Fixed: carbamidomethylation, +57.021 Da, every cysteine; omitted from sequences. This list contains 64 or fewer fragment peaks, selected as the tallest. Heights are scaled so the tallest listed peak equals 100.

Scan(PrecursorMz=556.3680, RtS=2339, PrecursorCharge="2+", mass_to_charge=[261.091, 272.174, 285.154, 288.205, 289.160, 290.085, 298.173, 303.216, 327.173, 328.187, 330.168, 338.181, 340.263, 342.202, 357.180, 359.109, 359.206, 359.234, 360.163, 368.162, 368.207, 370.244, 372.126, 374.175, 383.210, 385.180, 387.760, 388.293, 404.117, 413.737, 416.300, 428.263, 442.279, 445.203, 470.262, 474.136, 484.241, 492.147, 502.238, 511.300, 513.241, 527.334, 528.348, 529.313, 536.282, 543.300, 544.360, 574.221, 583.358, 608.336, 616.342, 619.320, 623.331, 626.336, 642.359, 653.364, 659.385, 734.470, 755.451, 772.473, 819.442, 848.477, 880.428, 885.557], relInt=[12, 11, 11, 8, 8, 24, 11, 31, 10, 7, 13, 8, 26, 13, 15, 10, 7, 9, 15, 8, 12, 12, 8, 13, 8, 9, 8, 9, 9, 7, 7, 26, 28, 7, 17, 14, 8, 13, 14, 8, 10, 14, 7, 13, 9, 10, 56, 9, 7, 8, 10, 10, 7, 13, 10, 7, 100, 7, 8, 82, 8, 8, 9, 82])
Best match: LIILDQIKR
Confidence in the match: 0.99
Mods: none
Elemental formula: C51H94N14O13
Calculated monoisotopic mass: 1110.7125 Da
Precursor error: +8.1 ppm
Explained intensity: 47%
Backbone bonds with an ion: 6 of 8
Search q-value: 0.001
From protein: Predicted protein (LOC123442535, F2CYA1)
Location: 243-251
Organism: Hordeum vulgare
Observed mass: 1110.721 Da
Residues whose order the peaks leave open: K8-R9
Peak assignments:
| m/z | ion |
|---|---|
| 303.22 | y2 |
| 340.26 | b3 |
| 342.20 | ILD internal |
| 357.18 | LDQ internal |
| 370.24 | QIK internal |
| 416.30 | y3 |
| 470.26 | ILDQ internal |
| 527.33 | y4-17 |
| 544.36 | y4 |
| 642.36 | y5-17 |
| 659.39 | y5 |
| 755.45 | y6-17 |
| 772.47 | y6 |
| 885.56 | y7 |

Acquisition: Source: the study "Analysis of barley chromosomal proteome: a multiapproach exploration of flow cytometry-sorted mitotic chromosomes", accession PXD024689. Species sampled: Hordeum vulgare. Experimental condition: strain: Morex. Cleavage enzyme: trypsin. Which instrument? maXis.